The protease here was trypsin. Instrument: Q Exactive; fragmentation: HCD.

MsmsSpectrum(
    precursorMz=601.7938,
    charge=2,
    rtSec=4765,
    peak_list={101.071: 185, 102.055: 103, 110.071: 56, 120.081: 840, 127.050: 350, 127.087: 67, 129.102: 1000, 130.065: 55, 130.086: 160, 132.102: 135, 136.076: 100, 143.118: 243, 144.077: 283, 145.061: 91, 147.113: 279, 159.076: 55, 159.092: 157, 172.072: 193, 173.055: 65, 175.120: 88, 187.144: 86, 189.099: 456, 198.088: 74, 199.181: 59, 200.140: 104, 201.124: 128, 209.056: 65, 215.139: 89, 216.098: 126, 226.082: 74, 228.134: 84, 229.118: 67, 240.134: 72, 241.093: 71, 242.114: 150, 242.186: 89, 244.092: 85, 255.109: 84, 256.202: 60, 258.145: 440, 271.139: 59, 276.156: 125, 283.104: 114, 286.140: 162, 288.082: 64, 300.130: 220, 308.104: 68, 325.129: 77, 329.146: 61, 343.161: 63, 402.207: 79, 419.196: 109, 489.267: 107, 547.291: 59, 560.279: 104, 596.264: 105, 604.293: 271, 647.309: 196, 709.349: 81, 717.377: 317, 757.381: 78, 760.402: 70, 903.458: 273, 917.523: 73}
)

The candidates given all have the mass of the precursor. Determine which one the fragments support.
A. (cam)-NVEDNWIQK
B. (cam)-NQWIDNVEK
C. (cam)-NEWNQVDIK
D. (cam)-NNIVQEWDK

(B)

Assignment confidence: good
Fragment matches: 101.071 = imm. Q, 102.055 = imm. E, 129.102 = y1-H2O+, 130.086 = y1-NH3+, 144.077 = a1+, 147.113 = y1+, 159.092 = imm. W, 172.072 = b1+, 258.145 = y2-H2O+, 276.156 = y2+, 283.104 = b2-NH3+, 300.130 = b2+, 329.146 = int(DNV), 343.161 = int(IDN), 489.267 = y4+, 604.293 = y5+, 717.377 = y6+, 903.458 = y7+